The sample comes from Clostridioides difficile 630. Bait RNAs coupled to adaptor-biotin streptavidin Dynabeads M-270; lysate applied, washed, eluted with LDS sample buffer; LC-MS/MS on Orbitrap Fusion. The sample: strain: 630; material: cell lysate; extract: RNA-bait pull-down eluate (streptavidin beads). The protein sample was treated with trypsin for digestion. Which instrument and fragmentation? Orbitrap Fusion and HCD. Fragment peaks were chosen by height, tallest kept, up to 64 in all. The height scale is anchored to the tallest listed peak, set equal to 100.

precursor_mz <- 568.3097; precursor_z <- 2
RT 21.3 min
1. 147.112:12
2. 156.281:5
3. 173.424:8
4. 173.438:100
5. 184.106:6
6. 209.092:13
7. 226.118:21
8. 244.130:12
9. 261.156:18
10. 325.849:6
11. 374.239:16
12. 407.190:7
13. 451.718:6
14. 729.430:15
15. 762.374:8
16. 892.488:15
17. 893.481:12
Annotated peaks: 147.112 -> y(1), 261.156 -> y(2), 374.239 -> y(3), 729.430 -> y(6), 892.488 -> y(7), 244.130 -> b(2), 407.190 -> b(3), 762.374 -> b(6), 226.118 -> b(2)-H2O
Leading candidate: DKYNQILNK
Posterior probability: 99%
Mass error: +1.3 ppm
Intensity explained: 44%
Cleavages seen: 5 of 8
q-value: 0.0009
Protein: Transcription antiterminator, PTS operon regulator (CD630_30310, Q184L9)
Residues: 56-64
Taxon: Clostridioides difficile
Precursor neutral mass: 1134.605 Da